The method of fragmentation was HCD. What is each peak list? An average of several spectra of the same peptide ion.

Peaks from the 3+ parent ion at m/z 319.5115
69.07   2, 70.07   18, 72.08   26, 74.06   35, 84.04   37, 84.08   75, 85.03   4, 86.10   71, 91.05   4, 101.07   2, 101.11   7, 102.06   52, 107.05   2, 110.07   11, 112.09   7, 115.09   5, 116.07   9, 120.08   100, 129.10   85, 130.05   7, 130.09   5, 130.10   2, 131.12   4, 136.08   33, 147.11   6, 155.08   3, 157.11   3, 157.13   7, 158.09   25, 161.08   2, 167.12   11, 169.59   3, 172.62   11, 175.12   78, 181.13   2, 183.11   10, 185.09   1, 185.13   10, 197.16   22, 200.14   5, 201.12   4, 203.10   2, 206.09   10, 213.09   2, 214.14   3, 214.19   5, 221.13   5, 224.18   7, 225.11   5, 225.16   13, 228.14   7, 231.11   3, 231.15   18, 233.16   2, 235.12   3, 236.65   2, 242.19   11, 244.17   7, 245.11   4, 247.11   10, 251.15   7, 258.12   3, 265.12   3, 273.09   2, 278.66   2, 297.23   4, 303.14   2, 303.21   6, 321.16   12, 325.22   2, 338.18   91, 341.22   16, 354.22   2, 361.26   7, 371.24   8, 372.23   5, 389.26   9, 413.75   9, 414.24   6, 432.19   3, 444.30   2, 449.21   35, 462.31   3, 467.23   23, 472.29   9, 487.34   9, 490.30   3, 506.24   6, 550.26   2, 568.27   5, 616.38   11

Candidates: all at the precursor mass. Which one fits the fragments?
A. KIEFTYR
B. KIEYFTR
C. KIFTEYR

Choose C, KIFTEYR. Matched b and y ions: 4 for A, 2 for B and 8 for C.

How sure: 99%
Labelled peaks:
175.12,y1+
338.18,y2+
169.59,y2++
467.23,y3+
568.27,y4+
242.19,b2+
389.26,b3+
490.30,b4+
157.11,y1-H2O+
158.09,y1-NH3+
321.16,y2-NH3+
161.08,y2-NH3++
449.21,y3-H2O+
225.11,y3-H2O++
550.26,y4-H2O+
224.18,b2-H2O+
225.16,b2-NH3+
371.24,b3-H2O+
372.23,b3-NH3+
472.29,b4-H2O+
236.65,b4-H2O++
101.11,a1+
214.19,a2+
361.26,a3+
462.31,a4+
74.06,immonium T
84.04,immonium E-H2O
84.08,immonium K-NH3
86.10,immonium L/I
102.06,immonium E
112.09,immonium R-NH3
120.08,immonium F
136.08,immonium Y